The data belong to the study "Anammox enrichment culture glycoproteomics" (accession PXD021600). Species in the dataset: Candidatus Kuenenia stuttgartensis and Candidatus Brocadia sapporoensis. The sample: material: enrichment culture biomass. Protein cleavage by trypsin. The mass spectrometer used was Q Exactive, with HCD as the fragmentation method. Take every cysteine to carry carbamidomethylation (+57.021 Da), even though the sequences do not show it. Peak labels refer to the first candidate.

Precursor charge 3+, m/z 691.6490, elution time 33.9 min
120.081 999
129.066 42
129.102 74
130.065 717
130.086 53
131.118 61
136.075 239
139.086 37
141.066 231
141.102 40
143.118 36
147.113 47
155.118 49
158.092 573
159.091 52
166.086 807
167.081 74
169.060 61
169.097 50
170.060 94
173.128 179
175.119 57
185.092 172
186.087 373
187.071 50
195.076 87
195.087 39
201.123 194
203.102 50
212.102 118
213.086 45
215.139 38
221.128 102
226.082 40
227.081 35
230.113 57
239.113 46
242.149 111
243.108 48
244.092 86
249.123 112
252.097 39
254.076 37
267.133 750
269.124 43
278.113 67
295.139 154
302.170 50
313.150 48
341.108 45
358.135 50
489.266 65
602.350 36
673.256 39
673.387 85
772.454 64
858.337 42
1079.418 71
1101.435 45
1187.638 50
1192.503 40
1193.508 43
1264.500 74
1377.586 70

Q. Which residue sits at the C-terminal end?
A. F, phenylalanine.

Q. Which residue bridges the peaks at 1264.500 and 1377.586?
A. Taking the difference yields 113.086, in agreement with leucine or isoleucine (L/I), residue mass 113.084.

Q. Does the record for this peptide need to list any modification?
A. Modifications to report: none.

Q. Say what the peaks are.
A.
166.086	y1 +F
267.133	y2 +T
186.087	b2 +NA
243.108	b3 +G
358.135	b4 +D
858.337	b8
1101.435	b10 +WG
1264.500	b11 +Y
1377.586	b12 +L
249.123	y2-H2O
169.060	b2-NH3
226.082	b3-NH3
341.108	b4-NH3
158.092	a2
129.066	int AG
173.128	int TV-CO
185.092	int TT-H2O
201.123	int TV
203.102	int TT
212.102	int QT-H2O
230.113	int QT
239.113	int TH
242.149	int LQ
244.092	int AGD
302.170	int TTV
120.081	Imm-F
136.075	Imm-Y
159.091	Imm-W

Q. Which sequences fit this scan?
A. NAGDFDTHWGYLQTTVTF
Estimated confidence: 99%

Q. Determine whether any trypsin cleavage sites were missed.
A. Zero missed sites.

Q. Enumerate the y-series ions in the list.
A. y1 and y2.

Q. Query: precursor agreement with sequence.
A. The m/z should be 691.6498 in theory, so the error is -1.2 ppm.

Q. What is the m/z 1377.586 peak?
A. The peak at m/z 1377.586 is b12: the first 12 residues (NAGDFDTHWGYL), charge 1+.